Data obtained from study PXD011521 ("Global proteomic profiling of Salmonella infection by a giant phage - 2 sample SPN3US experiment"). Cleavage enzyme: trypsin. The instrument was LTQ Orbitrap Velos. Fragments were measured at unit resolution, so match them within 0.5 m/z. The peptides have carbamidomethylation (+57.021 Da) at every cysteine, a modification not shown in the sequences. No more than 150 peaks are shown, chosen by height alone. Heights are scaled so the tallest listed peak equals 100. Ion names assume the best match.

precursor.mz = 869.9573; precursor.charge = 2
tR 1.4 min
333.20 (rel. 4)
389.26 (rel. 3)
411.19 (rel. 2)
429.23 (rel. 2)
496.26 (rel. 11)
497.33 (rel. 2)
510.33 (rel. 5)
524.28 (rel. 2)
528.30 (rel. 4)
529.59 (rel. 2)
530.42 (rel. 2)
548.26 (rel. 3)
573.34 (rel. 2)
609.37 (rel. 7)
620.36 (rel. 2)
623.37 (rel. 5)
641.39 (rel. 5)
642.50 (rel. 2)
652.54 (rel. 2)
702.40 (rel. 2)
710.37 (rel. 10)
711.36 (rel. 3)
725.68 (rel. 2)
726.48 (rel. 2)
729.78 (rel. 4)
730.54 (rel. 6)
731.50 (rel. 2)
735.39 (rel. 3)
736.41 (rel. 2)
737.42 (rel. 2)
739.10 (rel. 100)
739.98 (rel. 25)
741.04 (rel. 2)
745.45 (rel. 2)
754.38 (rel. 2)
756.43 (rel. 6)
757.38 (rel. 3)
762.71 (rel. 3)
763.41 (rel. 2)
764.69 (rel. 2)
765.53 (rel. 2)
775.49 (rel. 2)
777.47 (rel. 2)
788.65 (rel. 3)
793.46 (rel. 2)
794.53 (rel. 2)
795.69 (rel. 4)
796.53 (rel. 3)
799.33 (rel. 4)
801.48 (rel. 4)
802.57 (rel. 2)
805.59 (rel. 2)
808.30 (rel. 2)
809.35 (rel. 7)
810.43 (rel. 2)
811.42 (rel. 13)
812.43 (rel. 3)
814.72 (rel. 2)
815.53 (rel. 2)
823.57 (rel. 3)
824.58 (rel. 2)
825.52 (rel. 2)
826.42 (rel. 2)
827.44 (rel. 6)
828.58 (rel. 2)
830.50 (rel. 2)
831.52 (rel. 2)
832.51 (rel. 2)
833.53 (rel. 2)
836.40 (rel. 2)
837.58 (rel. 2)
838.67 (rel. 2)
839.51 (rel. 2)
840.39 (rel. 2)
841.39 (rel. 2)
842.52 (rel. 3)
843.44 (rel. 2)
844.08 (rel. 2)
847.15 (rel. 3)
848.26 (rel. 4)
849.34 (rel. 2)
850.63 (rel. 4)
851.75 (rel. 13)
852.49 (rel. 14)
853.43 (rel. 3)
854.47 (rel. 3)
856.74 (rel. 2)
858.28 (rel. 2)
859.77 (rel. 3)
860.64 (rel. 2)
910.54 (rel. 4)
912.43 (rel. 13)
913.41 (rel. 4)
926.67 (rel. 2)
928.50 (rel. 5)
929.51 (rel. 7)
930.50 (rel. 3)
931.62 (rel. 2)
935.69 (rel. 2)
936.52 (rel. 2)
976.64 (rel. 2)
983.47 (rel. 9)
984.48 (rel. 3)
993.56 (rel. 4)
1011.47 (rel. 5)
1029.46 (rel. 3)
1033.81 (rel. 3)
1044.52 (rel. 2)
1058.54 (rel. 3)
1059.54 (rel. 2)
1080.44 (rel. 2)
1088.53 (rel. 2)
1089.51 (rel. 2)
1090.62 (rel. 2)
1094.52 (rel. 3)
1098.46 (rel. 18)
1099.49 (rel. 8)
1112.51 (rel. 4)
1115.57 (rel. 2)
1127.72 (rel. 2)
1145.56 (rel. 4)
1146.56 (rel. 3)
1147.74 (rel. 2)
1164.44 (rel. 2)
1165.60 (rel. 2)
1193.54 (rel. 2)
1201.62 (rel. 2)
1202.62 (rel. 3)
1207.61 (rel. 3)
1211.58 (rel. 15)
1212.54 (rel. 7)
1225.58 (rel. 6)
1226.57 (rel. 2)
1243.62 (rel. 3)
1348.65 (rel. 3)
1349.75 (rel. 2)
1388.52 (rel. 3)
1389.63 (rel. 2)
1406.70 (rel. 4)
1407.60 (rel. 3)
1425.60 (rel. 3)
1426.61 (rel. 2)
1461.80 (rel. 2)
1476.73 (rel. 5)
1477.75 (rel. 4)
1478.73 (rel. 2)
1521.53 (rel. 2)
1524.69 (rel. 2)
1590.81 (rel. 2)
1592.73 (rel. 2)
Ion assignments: y3 +DAK 333.20 | y4 +Y 496.26 | y5 +L 609.37 | y6 +T 710.37 | y7 +T 811.42 | y8 +T 912.43 | y9 +A 983.47 | y10 +D 1098.46 | y11 +L 1211.58 | b5 528.30 | b6 +L 641.39 | b7 +D 756.43 | b8 +A 827.44 | b9 +T 928.50 | b10 +T 1029.46 | b12 +TL 1243.62 | b13 +Y 1406.70 | b5-H2O 510.33 | b6-H2O 623.37 | b8-H2O 809.35 | b9-H2O 910.54 | b10-H2O 1011.47 | b11-H2O 1112.51 | b12-H2O 1225.58 | y4 iso1 497.33 | b6 iso1 642.50 | y6 iso1 711.36 | b7 iso1 757.38 | b8-H2O iso1 810.43 | y7 iso1 812.43 | b8 iso1 828.58 | y8 iso1 913.41 | y9 iso1 984.48 | y10 iso1 1099.49 | y11 iso1 1212.54 | b12-H2O iso1 1226.57
Putative IDs:
1) TIVDVLDATTTLYDAK	99%
Theoretical neutral mass: 1737.9036 Da | Precursor mass error: -2.1 ppm | Share of listed intensity explained: 34% | Bonds covered: 9 of 15 | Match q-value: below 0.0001